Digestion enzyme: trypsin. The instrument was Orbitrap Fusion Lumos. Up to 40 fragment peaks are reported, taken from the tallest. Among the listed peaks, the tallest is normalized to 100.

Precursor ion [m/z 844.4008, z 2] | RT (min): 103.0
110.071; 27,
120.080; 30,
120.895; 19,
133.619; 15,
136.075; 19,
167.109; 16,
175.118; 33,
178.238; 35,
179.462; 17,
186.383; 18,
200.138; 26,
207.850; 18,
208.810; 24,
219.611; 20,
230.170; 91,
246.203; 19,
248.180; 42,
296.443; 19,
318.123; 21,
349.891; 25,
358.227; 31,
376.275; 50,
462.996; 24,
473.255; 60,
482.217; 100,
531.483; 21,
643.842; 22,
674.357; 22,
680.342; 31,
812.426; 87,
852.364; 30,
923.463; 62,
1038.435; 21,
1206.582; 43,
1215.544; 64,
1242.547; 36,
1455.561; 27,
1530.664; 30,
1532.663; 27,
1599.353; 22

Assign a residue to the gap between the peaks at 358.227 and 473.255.
The match is aspartate (D): gap 115.028, residue mass 115.027.

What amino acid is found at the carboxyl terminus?
Arginine, written R.

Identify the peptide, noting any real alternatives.
(+229.16)-QDYSISPADFC(+57.02)R (99%)

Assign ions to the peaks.
imm(F) at 120.080; imm(Y) at 136.075; y1 at 175.118; cleaved tag at 230.170; y2-17 at 318.123; b1 at 358.227; b2 at 473.255; y3 at 482.217; y7 at 852.364; b6 at 923.463; b9 at 1206.582; y10 at 1215.544

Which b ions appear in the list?
b1, b2, b6 and b9.

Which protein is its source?
Mitochondrial Rho GTPase (RHOT1, A0ABI8A565), residues 549 to 560.